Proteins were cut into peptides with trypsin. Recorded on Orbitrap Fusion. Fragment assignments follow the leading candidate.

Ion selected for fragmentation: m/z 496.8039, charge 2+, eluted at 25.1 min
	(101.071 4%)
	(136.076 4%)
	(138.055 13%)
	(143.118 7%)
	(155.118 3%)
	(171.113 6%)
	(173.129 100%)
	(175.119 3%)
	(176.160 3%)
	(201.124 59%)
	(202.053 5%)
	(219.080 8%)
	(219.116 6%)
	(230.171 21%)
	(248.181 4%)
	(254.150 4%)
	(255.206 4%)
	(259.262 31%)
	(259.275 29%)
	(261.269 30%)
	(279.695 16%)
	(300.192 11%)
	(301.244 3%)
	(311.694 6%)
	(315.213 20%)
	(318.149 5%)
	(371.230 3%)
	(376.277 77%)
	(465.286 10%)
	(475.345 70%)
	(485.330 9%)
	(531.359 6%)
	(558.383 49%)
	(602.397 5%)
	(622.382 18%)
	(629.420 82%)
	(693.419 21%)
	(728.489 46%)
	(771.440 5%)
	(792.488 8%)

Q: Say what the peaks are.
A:
- y1, 376.277
- y2, 475.345
- y3, 622.382
- y4, 693.419
- y5, 792.488
- b2, 201.124
- b3, 300.192
- b4, 371.230
- y3-64, 558.383
- y4-64, 629.420
- y5-64, 728.489
- a2, 173.129
- int(VA-28), 143.118
- int(VA), 171.113
- int(AM(ox)), 219.080
- int(VAM(ox)), 318.149
- whole tag, 230.171

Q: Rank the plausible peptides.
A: TVVAM(ox)VK(tmt) (confident, 99%)

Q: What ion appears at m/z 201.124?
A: You are looking at b2 at m/z 201.124, which corresponds to the first 2 residues (TV), charge 1+.